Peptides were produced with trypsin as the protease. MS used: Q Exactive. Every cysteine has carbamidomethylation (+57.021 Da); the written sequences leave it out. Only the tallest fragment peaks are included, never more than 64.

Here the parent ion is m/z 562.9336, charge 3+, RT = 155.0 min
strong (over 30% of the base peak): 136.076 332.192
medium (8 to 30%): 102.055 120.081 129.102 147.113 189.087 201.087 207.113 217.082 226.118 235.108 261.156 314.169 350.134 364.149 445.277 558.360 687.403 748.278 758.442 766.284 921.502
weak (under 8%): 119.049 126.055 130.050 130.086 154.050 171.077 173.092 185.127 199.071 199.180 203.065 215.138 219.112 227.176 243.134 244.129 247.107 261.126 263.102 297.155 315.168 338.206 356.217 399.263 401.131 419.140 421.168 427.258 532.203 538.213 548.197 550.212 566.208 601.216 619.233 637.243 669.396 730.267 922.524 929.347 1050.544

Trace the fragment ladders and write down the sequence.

The precursor at m/z 562.9336 with charge 3+ has a neutral mass of 1685.779 Da.

y fragments, read from the C-terminus, starting with one water and one proton (19.018):
y1 147.113: +128.095 = K
y2 261.156: +114.043 = N
y3 332.192: +71.036 = A
y4 445.277: +113.085 = L/I
y5 558.360: +113.083 = L/I
y6 687.403: +129.043 = E
y7 758.442: +71.039 = A
y8 921.502: +163.060 = Y
y9 1050.544: +129.042 = E
Mass difference, last y ion to MH+: 636.24 = a gap (residues unknown)

In the b series, reading runs from the N-terminus and begins at a proton (1.007):
b2 217.082: +216.075 = a gap that could be D + T, or E + S
b4 419.140: +202.058 = a gap that could be A + M, or D + S
b5 566.208: +147.068 = F
b6 637.243: +71.035 = A
b7 766.284: +129.041 = E
b8 929.347: +163.063 = Y

Combined: (216.075 Da)(202.058 Da)FAEYAELLANK. These steps give only the mass of each gap. L stands for leucine or isoleucine, which have the same mass.

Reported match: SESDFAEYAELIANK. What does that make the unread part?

216.075 Da is SE, whose residues add up to 216.075.
202.058 Da is SD, whose residues add up to 202.059.
Whole peptide: calculated 1685.778 Da, measured 1685.779.

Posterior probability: 0.99
Peak annotations:
y1	147.11
y2	261.16
y3	332.19
y4	445.28
y5	558.36
y6	687.40
y7	758.44
y8	921.50
y9	1050.54
b2	217.08
b4	419.14
b5	566.21
b6	637.24
b7	766.28
b8	929.35
y1-H2O	129.10
y1-NH3	130.09
y2-NH3	244.13
y3-NH3	315.17
y6-H2O	669.40
b2-H2O	199.07
b4-H2O	401.13
b5-H2O	548.20
b6-H2O	619.23
b7-H2O	748.28
a2	189.09
a5	538.21
int(AE-CO)	173.09
int(IA)	185.13
int(LI-CO)	199.18
int(AE)	201.09
int(SD)	203.07
int(YA-CO)	207.11
int(EL-CO)	215.14
int(FA)	219.11
int(LI)	227.18
int(YA)	235.11
int(EL)	243.13
int(DF)	263.10
int(AEL)	314.17
int(ELI-H2O)	338.21
int(SDF)	350.13
int(ELI)	356.22
int(AEY)	364.15
int(AELI)	427.26
imm(E)	102.06
imm(F)	120.08
imm(Y)	136.08